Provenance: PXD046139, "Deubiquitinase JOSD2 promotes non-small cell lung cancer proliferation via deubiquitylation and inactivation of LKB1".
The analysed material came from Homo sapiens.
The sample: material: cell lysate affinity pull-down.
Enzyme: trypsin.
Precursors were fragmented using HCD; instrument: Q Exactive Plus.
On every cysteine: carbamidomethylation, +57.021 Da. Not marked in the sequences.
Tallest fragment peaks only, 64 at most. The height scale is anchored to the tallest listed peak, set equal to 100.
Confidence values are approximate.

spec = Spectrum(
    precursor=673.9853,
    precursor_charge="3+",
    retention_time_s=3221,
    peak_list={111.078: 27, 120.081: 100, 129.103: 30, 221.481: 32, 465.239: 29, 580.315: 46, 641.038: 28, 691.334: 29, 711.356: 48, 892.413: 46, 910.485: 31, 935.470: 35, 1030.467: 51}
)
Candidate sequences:
- KEYLNEDVNGFMEYLR (about even, 60%)
Assignments:
- F immonium, 120.081
- y4, 580.315
- y5, 711.356
- b7, 892.413